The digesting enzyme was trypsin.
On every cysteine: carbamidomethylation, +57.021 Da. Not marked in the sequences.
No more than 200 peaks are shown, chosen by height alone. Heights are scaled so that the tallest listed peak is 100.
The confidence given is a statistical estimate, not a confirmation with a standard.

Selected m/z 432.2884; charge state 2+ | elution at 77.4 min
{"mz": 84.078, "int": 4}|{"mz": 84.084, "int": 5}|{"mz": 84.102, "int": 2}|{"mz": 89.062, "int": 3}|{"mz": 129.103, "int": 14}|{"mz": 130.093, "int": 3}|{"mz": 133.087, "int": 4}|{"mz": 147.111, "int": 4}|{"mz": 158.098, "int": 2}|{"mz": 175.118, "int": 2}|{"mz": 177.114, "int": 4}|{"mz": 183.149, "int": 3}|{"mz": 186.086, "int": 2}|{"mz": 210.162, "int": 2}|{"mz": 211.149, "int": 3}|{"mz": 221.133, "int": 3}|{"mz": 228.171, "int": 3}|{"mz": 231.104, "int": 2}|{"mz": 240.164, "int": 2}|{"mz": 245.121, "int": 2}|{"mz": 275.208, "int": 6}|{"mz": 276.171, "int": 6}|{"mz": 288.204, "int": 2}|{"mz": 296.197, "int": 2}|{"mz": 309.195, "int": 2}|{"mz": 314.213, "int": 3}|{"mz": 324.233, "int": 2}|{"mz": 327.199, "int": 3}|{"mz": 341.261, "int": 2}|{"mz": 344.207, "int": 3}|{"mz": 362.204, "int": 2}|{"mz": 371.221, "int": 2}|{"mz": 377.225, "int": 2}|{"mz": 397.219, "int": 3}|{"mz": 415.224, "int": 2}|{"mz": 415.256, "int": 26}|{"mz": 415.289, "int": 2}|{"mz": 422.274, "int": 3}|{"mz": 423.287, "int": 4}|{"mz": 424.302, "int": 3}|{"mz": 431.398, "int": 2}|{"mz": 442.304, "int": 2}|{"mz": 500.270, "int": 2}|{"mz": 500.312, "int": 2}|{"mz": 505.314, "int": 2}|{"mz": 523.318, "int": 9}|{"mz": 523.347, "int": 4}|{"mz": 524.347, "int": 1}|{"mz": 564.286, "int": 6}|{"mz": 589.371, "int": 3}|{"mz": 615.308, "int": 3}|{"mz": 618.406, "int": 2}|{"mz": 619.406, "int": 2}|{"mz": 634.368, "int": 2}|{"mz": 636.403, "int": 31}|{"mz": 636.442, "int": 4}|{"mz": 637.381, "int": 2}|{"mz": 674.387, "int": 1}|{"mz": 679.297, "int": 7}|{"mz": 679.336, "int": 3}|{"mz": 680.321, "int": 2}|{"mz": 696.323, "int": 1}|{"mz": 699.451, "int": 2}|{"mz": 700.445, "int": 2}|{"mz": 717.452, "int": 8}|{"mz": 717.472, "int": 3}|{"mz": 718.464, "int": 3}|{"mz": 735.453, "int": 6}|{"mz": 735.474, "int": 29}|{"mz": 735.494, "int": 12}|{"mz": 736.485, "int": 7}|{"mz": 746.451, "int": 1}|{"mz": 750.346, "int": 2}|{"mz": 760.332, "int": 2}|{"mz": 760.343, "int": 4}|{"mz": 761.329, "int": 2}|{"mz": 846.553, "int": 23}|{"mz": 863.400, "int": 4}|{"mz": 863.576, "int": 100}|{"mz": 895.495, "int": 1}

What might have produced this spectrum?
  KVITFKK | very high, 99%

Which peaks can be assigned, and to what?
{"147.11": "y1+", "275.21": "y2+", "422.27": "y3+", "523.32": "y4+", "636.40": "y5+", "735.47": "y6+", "228.17": "b2+", "341.26": "b3+", "442.30": "b4+", "589.37": "b5+", "717.47": "b6+", "129.10": "y1-H2O+", "505.31": "y4-H2O+", "618.41": "y5-H2O+", "210.16": "b2-H2O+", "324.23": "b3-NH3+", "699.45": "b6-H2O+", "700.45": "b6-NH3+", "423.29": "precursor-H2O++", "863.58": "precursor+", "362.20": "internal ITF"}

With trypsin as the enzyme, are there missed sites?
Cleavage was missed after K1 and K6, for a total of 2.

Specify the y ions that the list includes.
y1, y2, y3, y4, y5 and y6.